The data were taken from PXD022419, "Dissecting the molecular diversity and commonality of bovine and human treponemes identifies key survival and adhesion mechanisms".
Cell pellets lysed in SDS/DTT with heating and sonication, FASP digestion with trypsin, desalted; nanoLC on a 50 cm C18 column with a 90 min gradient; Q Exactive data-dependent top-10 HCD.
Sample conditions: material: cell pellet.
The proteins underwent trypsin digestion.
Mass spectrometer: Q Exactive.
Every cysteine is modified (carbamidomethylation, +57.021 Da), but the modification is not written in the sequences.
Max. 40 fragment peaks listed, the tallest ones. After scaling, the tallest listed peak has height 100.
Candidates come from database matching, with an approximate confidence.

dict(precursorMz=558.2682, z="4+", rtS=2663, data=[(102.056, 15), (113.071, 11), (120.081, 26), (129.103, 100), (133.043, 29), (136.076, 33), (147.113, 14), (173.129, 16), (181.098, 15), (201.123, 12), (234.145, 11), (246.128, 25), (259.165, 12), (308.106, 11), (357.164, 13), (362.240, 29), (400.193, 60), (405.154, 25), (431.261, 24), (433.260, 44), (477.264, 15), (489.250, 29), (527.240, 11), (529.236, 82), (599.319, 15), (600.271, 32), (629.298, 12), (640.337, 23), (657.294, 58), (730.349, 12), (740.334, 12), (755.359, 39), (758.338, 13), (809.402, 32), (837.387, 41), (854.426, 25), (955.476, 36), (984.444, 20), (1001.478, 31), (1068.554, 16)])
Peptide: RQDEAGTPFCITVDYDSKK 99%
Modified residues: only the fixed ones
Elemental formula: C95H148N26O34S
Calculated monoisotopic mass: 2229.0372 Da
Precursor error: +2.9 ppm
Explained intensity: 72%
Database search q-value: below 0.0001
Precursor neutral mass: 2229.044 Da
Stretches of unproven order: R1-D3, P8-C10, S17-K18
Fragment assignments:
- Imm-E, 102.06
- Imm-F, 120.08
- y1-18, 129.10
- Imm-C(cam), 133.04
- Imm-Y, 136.08
- y1, 147.11
- int. TV-28, 173.13
- int. TV, 201.12
- int. FC, 308.11
- y3, 362.24
- b3, 400.19
- y4, 477.26
- b4, 529.24
- b5, 600.27
- b11-18^2, 629.30
- y5, 640.34
- b6, 657.29
- a7, 730.35
- b7-18, 740.33
- y6, 755.36
- b7, 758.34
- b8-18, 837.39
- y7, 854.43
- y8, 955.48
- b9-18, 984.44
- y9, 1068.55